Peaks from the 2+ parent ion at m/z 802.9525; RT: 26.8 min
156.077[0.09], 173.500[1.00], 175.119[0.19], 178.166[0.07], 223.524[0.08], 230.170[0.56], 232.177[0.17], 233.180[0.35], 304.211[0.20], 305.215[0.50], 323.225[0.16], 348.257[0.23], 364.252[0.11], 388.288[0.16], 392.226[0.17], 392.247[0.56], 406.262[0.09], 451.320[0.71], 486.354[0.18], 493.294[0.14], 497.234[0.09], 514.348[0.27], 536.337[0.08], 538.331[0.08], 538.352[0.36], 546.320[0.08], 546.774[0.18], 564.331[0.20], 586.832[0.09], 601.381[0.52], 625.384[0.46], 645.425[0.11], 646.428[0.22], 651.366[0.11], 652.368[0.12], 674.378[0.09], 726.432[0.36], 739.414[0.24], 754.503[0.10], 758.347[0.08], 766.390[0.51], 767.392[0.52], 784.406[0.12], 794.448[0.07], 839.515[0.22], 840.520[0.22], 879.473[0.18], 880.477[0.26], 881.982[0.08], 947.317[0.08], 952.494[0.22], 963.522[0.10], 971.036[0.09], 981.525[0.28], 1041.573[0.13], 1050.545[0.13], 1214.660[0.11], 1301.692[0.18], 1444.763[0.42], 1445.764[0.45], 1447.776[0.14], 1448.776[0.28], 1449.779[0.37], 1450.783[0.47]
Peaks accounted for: 305.215 intact tag, 364.252 a1, 392.247 b1, 451.320 y1, 493.294 b2, 536.337 a3, 538.352 y2, 546.320 b3-H2O, 564.331 b3, 625.384 y3, 651.366 b4, 726.432 y4, 766.390 b5, 839.515 y5, 840.520 y5 M+1, 879.473 b6, 1041.573 y7
Rank 1: (tmtpro)-STASDLTSSK(tmtpro) [0.99]
Chemical formula: C55[13C]14H119N13[15N]4O25
Theoretical neutral mass: 1603.8914 Da
Share of listed intensity explained: 32%
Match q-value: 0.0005
Order taken from the database: none

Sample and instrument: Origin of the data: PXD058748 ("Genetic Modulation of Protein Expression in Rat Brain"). The sample analysed here came from Rattus norvegicus. Sample conditions: material: whole brain. Digestion protease: trypsin. The fragmentation method was HCD, and the measurements were made on Orbitrap Fusion.